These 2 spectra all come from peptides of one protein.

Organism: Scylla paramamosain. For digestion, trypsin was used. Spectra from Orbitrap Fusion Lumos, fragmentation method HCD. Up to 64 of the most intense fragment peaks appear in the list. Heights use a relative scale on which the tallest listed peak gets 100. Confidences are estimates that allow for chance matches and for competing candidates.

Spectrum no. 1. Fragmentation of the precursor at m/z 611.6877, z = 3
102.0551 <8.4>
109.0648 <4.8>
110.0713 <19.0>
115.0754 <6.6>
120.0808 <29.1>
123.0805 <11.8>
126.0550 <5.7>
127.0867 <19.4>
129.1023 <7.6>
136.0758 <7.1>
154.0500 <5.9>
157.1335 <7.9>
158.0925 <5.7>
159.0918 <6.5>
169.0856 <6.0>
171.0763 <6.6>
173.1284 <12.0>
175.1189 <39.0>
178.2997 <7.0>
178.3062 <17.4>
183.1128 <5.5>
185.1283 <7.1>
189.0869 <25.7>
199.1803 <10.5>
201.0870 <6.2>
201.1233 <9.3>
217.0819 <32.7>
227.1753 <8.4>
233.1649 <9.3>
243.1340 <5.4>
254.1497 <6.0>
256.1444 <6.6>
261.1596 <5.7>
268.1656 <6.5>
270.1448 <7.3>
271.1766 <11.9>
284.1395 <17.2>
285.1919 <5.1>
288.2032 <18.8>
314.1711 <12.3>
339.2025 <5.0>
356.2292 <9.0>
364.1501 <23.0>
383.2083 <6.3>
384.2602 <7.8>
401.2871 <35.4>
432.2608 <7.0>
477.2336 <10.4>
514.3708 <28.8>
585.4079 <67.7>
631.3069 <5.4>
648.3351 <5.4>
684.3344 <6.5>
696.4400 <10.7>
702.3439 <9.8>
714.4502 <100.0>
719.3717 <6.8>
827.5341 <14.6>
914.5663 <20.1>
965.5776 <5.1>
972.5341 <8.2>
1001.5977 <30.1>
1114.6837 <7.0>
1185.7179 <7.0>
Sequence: SEFLK(carb)ALSSIEAILIR
Probability: 90%
Also possible: n/a
Assigned peaks:
102.0551 <8.4> imm. E
109.0648 <4.8> unassigned
110.0713 <19.0> unassigned
115.0754 <6.6> unassigned
120.0808 <29.1> imm. F
123.0805 <11.8> unassigned
126.0550 <5.7> unassigned
127.0867 <19.4> unassigned
129.1023 <7.6> unassigned
136.0758 <7.1> unassigned
154.0500 <5.9> unassigned
157.1335 <7.9> AL-28 internal
158.0925 <5.7> y1-17
159.0918 <6.5> unassigned
169.0856 <6.0> unassigned
171.0763 <6.6> unassigned
173.1284 <12.0> LS-28 internal
175.1189 <39.0> y1
178.2997 <7.0> unassigned
178.3062 <17.4> unassigned
183.1128 <5.5> LS-18 internal
185.1283 <7.1> AL internal
189.0869 <25.7> a2
199.1803 <10.5> IL-28 internal
201.0870 <6.2> EA internal
201.1233 <9.3> LS internal
217.0819 <32.7> b2
227.1753 <8.4> IL internal
233.1649 <9.3> FL-28 internal
243.1340 <5.4> IE internal
254.1497 <6.0> unassigned
256.1444 <6.6> unassigned
261.1596 <5.7> FL internal
268.1656 <6.5> unassigned
270.1448 <7.3> unassigned
271.1766 <11.9> y2-17
284.1395 <17.2> unassigned
285.1919 <5.1> LK(carb) internal
288.2032 <18.8> y2
314.1711 <12.3> IEA internal
339.2025 <5.0> unassigned
356.2292 <9.0> LK(carb)A internal
364.1501 <23.0> b3
383.2083 <6.3> unassigned
384.2602 <7.8> y3-17
401.2871 <35.4> y3
432.2608 <7.0> FLK(carb) internal
477.2336 <10.4> b4
514.3708 <28.8> y4
585.4079 <67.7> y5
631.3069 <5.4> b5-17
648.3351 <5.4> b5
684.3344 <6.5> unassigned
696.4400 <10.7> y6-18
702.3439 <9.8> b6-17
714.4502 <100.0> y6
719.3717 <6.8> b6
827.5341 <14.6> y7
914.5663 <20.1> y8
965.5776 <5.1> unassigned
972.5341 <8.2> unassigned
1001.5977 <30.1> y9
1114.6837 <7.0> y10
1185.7179 <7.0> y11

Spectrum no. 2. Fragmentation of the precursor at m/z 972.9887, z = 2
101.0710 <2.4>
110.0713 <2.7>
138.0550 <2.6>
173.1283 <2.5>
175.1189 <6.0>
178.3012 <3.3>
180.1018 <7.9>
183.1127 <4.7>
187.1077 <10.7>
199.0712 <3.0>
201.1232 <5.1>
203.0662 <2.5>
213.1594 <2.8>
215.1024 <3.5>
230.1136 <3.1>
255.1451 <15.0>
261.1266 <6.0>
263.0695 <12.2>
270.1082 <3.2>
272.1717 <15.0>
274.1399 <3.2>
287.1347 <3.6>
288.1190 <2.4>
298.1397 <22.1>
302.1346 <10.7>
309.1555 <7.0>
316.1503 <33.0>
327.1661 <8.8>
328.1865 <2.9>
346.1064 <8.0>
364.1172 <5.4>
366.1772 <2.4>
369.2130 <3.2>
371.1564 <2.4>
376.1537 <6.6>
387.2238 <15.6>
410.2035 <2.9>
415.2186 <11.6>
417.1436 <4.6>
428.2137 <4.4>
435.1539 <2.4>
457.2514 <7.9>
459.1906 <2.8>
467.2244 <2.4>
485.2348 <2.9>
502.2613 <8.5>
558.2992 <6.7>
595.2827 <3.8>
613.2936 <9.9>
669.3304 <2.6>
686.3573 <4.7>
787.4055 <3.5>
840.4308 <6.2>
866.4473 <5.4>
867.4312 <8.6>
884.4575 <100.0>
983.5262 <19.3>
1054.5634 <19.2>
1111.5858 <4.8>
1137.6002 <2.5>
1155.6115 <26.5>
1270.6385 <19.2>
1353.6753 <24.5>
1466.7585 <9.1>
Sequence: LSDVIM(ox)DTAVPTQTGQPR
Probability: 99%
Also possible: n/a
Assigned peaks:
101.0710 <2.4> imm. Q
110.0713 <2.7> unassigned
138.0550 <2.6> unassigned
173.1283 <2.5> a2
175.1189 <6.0> y1
178.3012 <3.3> unassigned
180.1018 <7.9> unassigned
183.1127 <4.7> b2-18
187.1077 <10.7> DV-28 internal
199.0712 <3.0> unassigned
201.1232 <5.1> b2
203.0662 <2.5> SD internal
213.1594 <2.8> VI internal
215.1024 <3.5> DV internal
230.1136 <3.1> TQ internal
255.1451 <15.0> y2-17
261.1266 <6.0> IM(ox) internal
263.0695 <12.2> M(ox)D internal
270.1082 <3.2> DTA-18 internal
272.1717 <15.0> y2
274.1399 <3.2> unassigned
287.1347 <3.6> QTG internal
288.1190 <2.4> DTA internal
298.1397 <22.1> b3-18
302.1346 <10.7> SDV internal
309.1555 <7.0> PTQ-18 internal
316.1503 <33.0> b3
327.1661 <8.8> PTQ internal
328.1865 <2.9> DVI internal
346.1064 <8.0> M(ox)DT-18 internal
364.1172 <5.4> M(ox)DT internal
366.1772 <2.4> unassigned
369.2130 <3.2> TAVP internal
371.1564 <2.4> unassigned
376.1537 <6.6> IM(ox)D internal
387.2238 <15.6> a4
410.2035 <2.9> unassigned
415.2186 <11.6> b4
417.1436 <4.6> unassigned
428.2137 <4.4> PTQT internal
435.1539 <2.4> M(ox)DTA internal
457.2514 <7.9> y4
459.1906 <2.8> unassigned
467.2244 <2.4> unassigned
485.2348 <2.9> PTQTG internal
502.2613 <8.5> unassigned
558.2992 <6.7> y5
595.2827 <3.8> unassigned
613.2936 <9.9> PTQTGQ internal
669.3304 <2.6> y6-17
686.3573 <4.7> y6
787.4055 <3.5> y7
840.4308 <6.2> unassigned
866.4473 <5.4> y8-18
867.4312 <8.6> y8-17
884.4575 <100.0> y8
983.5262 <19.3> y9
1054.5634 <19.2> y10
1111.5858 <4.8> unassigned
1137.6002 <2.5> y11-18
1155.6115 <26.5> y11
1270.6385 <19.2> y12
1353.6753 <24.5> y13-64
1466.7585 <9.1> y14-64

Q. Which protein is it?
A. Basement membrane-specific heparan sulfate proteoglycan core protein (O3P69_003490, A0AAW0UMJ9).